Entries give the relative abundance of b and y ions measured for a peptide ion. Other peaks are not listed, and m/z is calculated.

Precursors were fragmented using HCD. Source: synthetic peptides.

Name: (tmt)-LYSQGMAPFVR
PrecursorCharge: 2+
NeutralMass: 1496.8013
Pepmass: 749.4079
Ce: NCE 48
peak_list:
- [175.119, 999, "y1"]
- [274.187, 130, "y2"]
- [343.254, 809, "b1"]
- [506.318, 380, "b2"]
- [518.309, 330, "y4"]
- [589.346, 100, "y5"]
- [593.350, 220, "b3"]
- [720.386, 30, "y6"]
- [721.408, 280, "b4"]
- [777.408, 130, "y7"]
- [778.430, 869, "b5"]
- [905.466, 50, "y8"]
- [909.470, 270, "b6"]
- [980.507, 130, "b7"]
- [992.498, 90, "y9"]
- [1155.562, 70, "y10"]

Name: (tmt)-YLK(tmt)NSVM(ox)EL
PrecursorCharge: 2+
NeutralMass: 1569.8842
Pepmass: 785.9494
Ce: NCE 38
peak_list:
- [132.102, 30, "y1"]
- [261.145, 10, "y2"]
- [393.234, 450, "b1"]
- [408.180, 50, "y3"]
- [489.313, 310, "b4(2+)"]
- [506.318, 210, "b2"]
- [532.829, 999, "b5(2+)"]
- [582.363, 839, "b6(2+)"]
- [655.881, 150, "b7(2+)"]
- [720.402, 80, "b8(2+)"]
- [863.576, 40, "b3"]
- [977.618, 80, "b4"]
- [1064.651, 60, "b5"]
- [1163.719, 30, "b6"]
- [1178.665, 10, "y8"]

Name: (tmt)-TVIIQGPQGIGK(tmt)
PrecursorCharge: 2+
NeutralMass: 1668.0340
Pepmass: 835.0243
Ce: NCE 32
peak_list:
- [331.218, 350, "b1"]
- [376.276, 190, "y1"]
- [414.761, 20, "y6(2+)"]
- [430.286, 689, "b2"]
- [433.297, 559, "y2"]
- [443.271, 20, "y7(2+)"]
- [507.301, 10, "y8(2+)"]
- [543.370, 999, "b3"]
- [546.381, 110, "y3"]
- [563.843, 10, "y9(2+)"]
- [603.403, 260, "y4"]
- [656.454, 649, "b4"]
- [731.461, 40, "y5"]
- [784.513, 569, "b5"]
- [828.514, 420, "y6"]
- [841.534, 280, "b6"]
- [885.536, 909, "y7"]
- [1013.594, 420, "y8"]
- [1066.646, 70, "b8"]
- [1123.667, 100, "b9"]
- [1126.678, 410, "y9"]
- [1236.751, 120, "b10"]
- [1239.762, 220, "y10"]
- [1293.773, 40, "b11"]
- [1338.831, 110, "y11"]

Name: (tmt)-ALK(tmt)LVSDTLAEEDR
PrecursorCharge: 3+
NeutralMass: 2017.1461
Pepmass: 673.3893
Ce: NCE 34
peak_list:
- [175.119, 799, "y1"]
- [290.146, 549, "y2"]
- [301.207, 140, "b1"]
- [386.278, 220, "b3(2+)"]
- [414.291, 80, "b2"]
- [419.188, 180, "y3"]
- [442.820, 400, "b4(2+)"]
- [492.355, 549, "b5(2+)"]
- [535.871, 130, "b6(2+)"]
- [548.231, 40, "y4"]
- [593.384, 999, "b7(2+)"]
- [619.268, 110, "y5"]
- [643.908, 400, "b8(2+)"]
- [700.450, 410, "b9(2+)"]
- [732.352, 70, "y6"]
- [735.968, 340, "b10(2+)"]
- [800.490, 320, "b11(2+)"]
- [802.938, 50, "y12(2+)"]
- [833.400, 300, "y7"]
- [859.480, 90, "y13(2+)"]
- [865.011, 230, "b12(2+)"]
- [922.524, 370, "b13(2+)"]
- [948.427, 40, "y8"]
- [983.702, 20, "b5"]
- [1035.459, 180, "y9"]
- [1134.527, 40, "y10"]
- [1247.611, 30, "y11"]

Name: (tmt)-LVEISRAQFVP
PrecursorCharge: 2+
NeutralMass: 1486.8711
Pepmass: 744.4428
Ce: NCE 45
peak_list:
- [116.071, 410, "y1"]
- [215.139, 120, "y2"]
- [343.254, 809, "b1"]
- [442.323, 430, "b2"]
- [464.295, 190, "b6(2+)"]
- [499.813, 30, "b7(2+)"]
- [563.843, 200, "b8(2+)"]
- [571.365, 999, "b3"]
- [637.377, 70, "b9(2+)"]
- [684.449, 519, "b4"]
- [686.911, 20, "b10(2+)"]
- [717.404, 30, "y6"]
- [771.481, 200, "b5"]
- [804.436, 100, "y7"]
- [917.520, 130, "y8"]
- [998.620, 60, "b7"]
- [1046.563, 60, "y9"]
- [1126.678, 20, "b8"]
- [1145.631, 110, "y10"]